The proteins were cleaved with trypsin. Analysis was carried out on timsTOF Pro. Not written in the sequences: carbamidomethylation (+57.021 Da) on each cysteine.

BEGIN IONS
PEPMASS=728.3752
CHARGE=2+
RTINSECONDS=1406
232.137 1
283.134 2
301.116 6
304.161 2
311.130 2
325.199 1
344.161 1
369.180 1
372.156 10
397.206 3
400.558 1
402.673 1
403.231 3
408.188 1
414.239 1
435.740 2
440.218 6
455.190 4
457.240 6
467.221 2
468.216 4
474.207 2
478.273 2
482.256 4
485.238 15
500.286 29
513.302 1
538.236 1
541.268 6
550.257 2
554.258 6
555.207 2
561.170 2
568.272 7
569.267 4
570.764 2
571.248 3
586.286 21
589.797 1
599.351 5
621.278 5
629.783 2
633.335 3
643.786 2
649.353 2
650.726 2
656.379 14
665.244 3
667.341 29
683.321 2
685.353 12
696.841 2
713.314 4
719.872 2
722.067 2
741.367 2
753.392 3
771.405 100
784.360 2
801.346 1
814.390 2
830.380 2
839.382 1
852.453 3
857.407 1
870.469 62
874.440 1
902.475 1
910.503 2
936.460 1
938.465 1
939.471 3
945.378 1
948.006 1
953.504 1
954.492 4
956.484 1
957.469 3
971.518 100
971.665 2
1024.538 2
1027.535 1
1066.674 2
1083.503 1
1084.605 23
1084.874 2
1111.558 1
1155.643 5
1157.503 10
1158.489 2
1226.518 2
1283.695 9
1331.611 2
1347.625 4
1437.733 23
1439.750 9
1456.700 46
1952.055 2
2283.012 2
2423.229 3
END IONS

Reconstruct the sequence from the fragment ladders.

With a charge of 2+, the precursor at m/z 728.3752 amounts to 1454.736 Da as a neutral molecule.

y series, read from the C-terminus, starting from water plus a proton (19.018):
y2 304.161: +285.143 = a mass that would fit E + R, or V + W
y3 403.231: +99.070 = V
y4 500.286: +97.055 = P
y5 599.351: +99.065 = V
y6 656.379: +57.028 = G
y7 771.405: +115.026 = D
y8 870.469: +99.064 = V
y9 971.518: +101.049 = T
y10 1084.605: +113.087 = L/I
y11 1155.643: +71.038 = A
y12 1283.695: +128.052 = Q
From the last y ion to the intact peptide (MH+): 172.05 = a mass that would fit D + G

b series | from N-terminus | start H+ (1.007):
b(n) 301.116: +300.109 = a mass that would fit H + Y, or N + W
b(n) 372.156: +71.040 = A
b(n) 485.238: +113.082 = L/I
b(n) 586.286: +101.048 = T
b(n) 685.353: +99.067 = V
b(n) 857.407: +172.054 = a mass that would fit D + G
b(n) 956.484: +99.077 = V

From these steps alone: {172.05}QALTVDGVPV{285.143}. Each L may be isoleucine.

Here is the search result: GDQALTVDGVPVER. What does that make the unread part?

172.05 = GD (calculated 172.048)
285.143 = ER (calculated 285.144)
Its calculated mass is 1454.737 Da, and the precursor gives 1454.736.

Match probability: 0.99
Peak labels: 771.405 [y7] | 971.518 [y9] | 870.469 [y8] | 667.341 [b7-H2O] | 500.286 [y4] | 1084.605 [y10] | 586.286 [b6] | 485.238 [b5] | 656.379 [y6] | 685.353 [b7] | 372.156 [b4] | 1283.695 [y12] | 568.272 [b6-H2O] | 301.116 [b3] | 457.240 [a5] | 1155.643 [y11] | 599.351 [y5] | 468.216 [b5-NH3] | 569.267 [b6-NH3] | 954.492 [y9-NH3] | 852.453 [y8-H2O] | 753.392 [y7-H2O] | 403.231 [y3] | 467.221 [b5-H2O] | 719.872 [prec-NH3²⁺] | 304.161 [y2] | 435.740 [y8²⁺] | 369.180 [internal DGVP] | 956.484 [b10] | 953.504 [y9-H2O] | 857.407 [b9] | 344.161 [a4] | 938.465 [b10-H2O] | 839.382 [b9-H2O] | 414.239 [internal QALT]